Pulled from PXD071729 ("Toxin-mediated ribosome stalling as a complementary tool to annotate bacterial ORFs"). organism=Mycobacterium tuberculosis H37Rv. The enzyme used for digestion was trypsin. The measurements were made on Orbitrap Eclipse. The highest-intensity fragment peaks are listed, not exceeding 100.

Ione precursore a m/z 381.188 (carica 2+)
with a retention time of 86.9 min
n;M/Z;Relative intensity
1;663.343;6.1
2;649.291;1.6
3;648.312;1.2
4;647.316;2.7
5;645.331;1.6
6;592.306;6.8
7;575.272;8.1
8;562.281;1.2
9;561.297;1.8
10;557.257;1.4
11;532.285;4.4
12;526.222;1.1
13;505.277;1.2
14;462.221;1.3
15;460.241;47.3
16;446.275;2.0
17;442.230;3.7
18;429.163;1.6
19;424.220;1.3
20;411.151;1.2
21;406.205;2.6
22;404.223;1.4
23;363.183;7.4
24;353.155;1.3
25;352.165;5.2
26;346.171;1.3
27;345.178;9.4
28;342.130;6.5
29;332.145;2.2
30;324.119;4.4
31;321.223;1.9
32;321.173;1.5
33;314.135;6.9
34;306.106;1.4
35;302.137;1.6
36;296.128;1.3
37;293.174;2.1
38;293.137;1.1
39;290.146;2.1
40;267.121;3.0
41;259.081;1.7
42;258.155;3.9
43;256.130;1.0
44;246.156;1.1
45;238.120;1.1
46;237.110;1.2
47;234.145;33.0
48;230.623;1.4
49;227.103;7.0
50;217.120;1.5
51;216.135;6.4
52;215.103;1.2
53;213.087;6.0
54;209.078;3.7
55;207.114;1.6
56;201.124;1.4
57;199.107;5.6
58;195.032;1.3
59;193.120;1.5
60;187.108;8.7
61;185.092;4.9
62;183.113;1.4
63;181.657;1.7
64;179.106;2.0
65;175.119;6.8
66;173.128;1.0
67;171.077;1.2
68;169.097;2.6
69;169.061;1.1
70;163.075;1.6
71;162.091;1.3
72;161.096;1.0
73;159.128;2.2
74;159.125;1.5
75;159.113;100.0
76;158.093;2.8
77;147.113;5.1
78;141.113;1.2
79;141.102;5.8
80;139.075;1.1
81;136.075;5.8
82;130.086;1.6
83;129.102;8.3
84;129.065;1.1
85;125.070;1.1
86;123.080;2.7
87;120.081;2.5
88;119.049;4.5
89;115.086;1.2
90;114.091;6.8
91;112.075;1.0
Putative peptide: SVDPESK (confidence 0.99)
Molecular formula: C31H52N8O14 | Calculated monoisotopic mass: 760.3603 Da | From protein: (3R)-hydroxyacyl-ACP dehydratase subunit HadB (hadB, I6WYY7) | Species: Mycobacterium tuberculosis | Measured neutral mass: 760.361 Da | Order not fixed by the main ion series: S1-V2
Annotated peaks:
147.113 → y1 +K
234.145 → y2 +S
363.183 → y3 +E
460.241 → y4 +P
230.623 → y4++
575.272 → y5 +D
187.108 → b2 +SV
302.137 → b3 +D
129.102 → y1-H2O
130.086 → y1-NH3
216.135 → y2-H2O
217.120 → y2-NH3
345.178 → y3-H2O
442.230 → y4-H2O
557.257 → y5-H2O
169.097 → b2-H2O
159.113 → a2
185.092 → internal-DP-CO
199.107 → internal-PE-CO
213.087 → internal-DP
215.103 → internal-VD
227.103 → internal-PE
314.135 → internal-PES
324.119 → internal-DPE-H2O
342.130 → internal-DPE
429.163 → internal-DPES